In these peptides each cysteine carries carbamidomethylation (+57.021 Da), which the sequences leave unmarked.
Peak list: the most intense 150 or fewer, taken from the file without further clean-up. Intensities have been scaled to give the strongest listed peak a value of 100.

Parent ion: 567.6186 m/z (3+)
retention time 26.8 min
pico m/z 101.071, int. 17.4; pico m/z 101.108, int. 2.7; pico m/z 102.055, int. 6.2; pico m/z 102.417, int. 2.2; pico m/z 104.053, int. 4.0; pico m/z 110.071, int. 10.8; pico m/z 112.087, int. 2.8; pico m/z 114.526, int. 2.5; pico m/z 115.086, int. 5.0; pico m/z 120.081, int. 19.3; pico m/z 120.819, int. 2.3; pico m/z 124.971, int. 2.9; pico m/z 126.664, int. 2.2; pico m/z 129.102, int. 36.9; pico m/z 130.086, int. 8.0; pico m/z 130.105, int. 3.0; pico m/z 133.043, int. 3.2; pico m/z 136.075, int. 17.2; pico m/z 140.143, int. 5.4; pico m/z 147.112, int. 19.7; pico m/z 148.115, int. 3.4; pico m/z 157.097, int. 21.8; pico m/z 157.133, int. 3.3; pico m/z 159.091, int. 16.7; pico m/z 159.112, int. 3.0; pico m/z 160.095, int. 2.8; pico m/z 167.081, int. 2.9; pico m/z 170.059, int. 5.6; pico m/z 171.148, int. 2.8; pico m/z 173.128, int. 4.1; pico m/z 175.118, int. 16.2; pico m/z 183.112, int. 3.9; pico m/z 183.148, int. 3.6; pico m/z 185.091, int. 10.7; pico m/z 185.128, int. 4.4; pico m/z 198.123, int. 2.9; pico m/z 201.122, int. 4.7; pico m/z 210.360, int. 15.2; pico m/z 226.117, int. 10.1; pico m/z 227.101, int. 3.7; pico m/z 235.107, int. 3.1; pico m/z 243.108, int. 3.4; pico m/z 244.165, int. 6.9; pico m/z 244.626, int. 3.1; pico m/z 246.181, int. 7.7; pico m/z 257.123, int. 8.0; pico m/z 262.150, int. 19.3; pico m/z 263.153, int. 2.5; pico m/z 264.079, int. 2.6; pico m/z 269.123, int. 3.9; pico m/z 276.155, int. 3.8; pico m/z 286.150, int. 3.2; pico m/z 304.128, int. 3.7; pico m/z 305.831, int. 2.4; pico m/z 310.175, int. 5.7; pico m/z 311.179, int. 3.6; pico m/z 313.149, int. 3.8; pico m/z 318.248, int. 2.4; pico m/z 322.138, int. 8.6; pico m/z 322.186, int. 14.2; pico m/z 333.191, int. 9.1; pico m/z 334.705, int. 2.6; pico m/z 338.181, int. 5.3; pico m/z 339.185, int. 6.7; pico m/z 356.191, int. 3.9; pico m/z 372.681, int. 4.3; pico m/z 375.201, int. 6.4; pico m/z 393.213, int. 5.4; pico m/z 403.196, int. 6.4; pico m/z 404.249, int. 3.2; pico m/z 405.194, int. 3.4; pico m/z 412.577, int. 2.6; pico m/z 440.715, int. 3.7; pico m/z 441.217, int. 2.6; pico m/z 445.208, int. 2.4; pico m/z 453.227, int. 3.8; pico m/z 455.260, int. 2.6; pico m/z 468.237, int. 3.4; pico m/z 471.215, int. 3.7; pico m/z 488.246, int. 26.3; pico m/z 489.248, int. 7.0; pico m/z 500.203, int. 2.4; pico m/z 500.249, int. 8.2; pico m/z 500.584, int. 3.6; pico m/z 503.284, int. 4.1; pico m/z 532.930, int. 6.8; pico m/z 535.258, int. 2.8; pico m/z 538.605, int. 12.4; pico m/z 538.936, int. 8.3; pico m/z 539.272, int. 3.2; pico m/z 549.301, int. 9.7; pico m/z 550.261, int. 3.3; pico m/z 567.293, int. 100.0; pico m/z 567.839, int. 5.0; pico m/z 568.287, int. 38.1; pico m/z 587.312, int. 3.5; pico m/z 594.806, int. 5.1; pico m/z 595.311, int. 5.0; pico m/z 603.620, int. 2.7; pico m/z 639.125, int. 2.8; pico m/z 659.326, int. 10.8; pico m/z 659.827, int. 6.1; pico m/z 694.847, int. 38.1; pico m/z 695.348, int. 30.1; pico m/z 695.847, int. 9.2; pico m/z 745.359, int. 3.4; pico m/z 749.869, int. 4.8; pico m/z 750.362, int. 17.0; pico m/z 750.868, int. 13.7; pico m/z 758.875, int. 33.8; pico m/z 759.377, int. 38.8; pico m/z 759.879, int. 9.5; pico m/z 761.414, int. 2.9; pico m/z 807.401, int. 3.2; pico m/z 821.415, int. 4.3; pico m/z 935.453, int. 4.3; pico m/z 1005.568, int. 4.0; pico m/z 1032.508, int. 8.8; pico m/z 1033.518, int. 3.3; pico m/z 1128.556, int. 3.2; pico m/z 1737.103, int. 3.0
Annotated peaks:
| m/z | ion |
|---|---|
| 175.118 | y1 |
| 262.150 | y2 |
| 488.246 | y4 |
| 244.626 | y4 2+ |
| 587.312 | y5 |
| 821.415 | y7 |
| 935.453 | y8 |
| 1032.508 | y9 |
| 594.806 | y10 2+ |
| 659.326 | y11 2+ |
| 694.847 | y12 2+ |
| 758.875 | y13 2+ |
| 807.401 | y14 2+ |
| 538.605 | y14 3+ |
| 185.091 | b2 |
| 313.149 | b3 |
| 440.715 | b8 2+ |
| 471.215 | y4-NH3 |
| 749.869 | y13-H2O 2+ |
| 750.362 | y13-NH3 2+ |
| 167.081 | b2-H2O |
| 157.097 | a2 |
| 101.071 | Imm-Q |
| 102.055 | Imm-E |
| 112.087 | Imm-R-NH3 |
| 120.081 | Imm-F |
| 263.153 | y2 iso1 |
| 441.217 | b8 2+ iso1 |
| 489.248 | y4 iso1 |
| 538.936 | y14 3+ iso1 |
| 539.272 | y14 3+ iso2 |
| 595.311 | y10 2+ iso1 |
| 659.827 | y11 2+ iso1 |
| 695.348 | y12 2+ iso1 |
| 695.847 | y12 2+ iso2 |
| 750.868 | y13-NH3 2+ iso1 |
| 759.377 | y13 2+ iso1 |
| 759.879 | y13 2+ iso2 |
| 1033.518 | y9 iso1 |
What it could be:
  SPQAERPNSFVPESR: secure
Calculated mass: 1699.8278 Da
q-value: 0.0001
From protein: dCMP deaminase (LOC116286949, A0A6P8H219)
Order not shown by the fragments: S9-F10, P12-E13

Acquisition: Source organism: Actinia fragacea. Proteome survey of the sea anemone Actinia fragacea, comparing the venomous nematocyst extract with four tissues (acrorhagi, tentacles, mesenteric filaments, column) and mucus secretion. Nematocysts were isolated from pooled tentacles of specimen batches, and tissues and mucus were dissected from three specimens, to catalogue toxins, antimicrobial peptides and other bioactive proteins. Recorded for this sample: material: nematocysts; extract: SDT buffer protein extract, trypsin digest. Digest: trypsin. Recorded on Q Exactive HF.